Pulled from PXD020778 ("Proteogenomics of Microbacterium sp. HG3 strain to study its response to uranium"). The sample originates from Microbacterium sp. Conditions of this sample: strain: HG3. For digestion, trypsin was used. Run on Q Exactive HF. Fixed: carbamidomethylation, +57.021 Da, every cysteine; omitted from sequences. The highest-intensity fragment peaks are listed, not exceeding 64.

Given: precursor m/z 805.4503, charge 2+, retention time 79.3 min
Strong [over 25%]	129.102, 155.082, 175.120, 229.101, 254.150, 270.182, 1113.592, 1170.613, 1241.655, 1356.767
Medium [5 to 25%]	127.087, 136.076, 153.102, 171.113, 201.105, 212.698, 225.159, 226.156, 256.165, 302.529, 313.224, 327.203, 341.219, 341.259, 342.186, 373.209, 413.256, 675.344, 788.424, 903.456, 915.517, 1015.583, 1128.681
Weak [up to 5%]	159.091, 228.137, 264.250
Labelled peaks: 175.120 y1 +R; 675.344 y6; 788.424 y7 +L; 903.456 y8 +D; 1113.592 y10 +PL; 1170.613 y11 +G; 1241.655 y12 +A; 171.113 b2 +IG; 270.182 b3 +V; 153.102 b2-H2O; 228.137 VAG internal; 256.165 GVV internal; 327.203 GVVA internal
Rank 1: IGVVAGPLDLNTVADR, probability 99%
Share of listed intensity explained: 45%
Bond coverage: 9 of 15
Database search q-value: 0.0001
Neutral mass: 1608.886 Da
Residues the ladder does not order: I1-G2, P7-L8, N11-D15